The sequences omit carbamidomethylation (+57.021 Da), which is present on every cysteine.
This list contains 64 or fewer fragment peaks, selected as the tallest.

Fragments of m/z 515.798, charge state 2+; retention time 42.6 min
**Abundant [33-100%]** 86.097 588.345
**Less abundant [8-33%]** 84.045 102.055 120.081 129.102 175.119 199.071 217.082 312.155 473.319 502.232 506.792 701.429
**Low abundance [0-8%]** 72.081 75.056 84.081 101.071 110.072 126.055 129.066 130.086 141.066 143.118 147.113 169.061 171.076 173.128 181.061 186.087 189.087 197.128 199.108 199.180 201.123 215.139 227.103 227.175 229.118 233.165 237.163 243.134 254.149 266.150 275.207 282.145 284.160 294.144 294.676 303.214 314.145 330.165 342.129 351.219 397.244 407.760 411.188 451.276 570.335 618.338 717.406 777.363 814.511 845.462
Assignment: ESILDGLKR (tentative, 50%); alternatively ESLIDGIKR (tentative, 50%)
Precursor neutral mass: 1029.581 Da
Fragment annotation under the best match: 175.119 y(1), 303.214 y(2), 473.319 y(4), 237.163 y(4)²⁺, 588.345 y(5), 294.676 y(5)²⁺, 701.429 y(6), 351.219 y(6)²⁺, 814.511 y(7), 407.760 y(7)²⁺, 451.276 y(8)²⁺, 217.082 b(2), 330.165 b(3), 570.335 y(5)-H2O, 199.071 b(2)-H2O, 312.155 b(3)-H2O, 102.055 a(1), 189.087 a(2), 506.792 precursor-H2O²⁺, 173.128 internal SI-CO, 199.180 internal IL-CO, 201.123 internal SI, 227.175 internal IL, 229.118 internal LD, 84.045 imm E-H2O, 84.081 imm K-NH3, 86.097 imm L/I

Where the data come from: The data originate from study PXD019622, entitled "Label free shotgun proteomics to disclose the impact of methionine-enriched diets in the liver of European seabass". The sample was obtained from Dicentrarchus labrax. Recorded for this sample: material: liver; time: 85 days of feeding. Protein cleavage by trypsin. Measured on Q Exactive.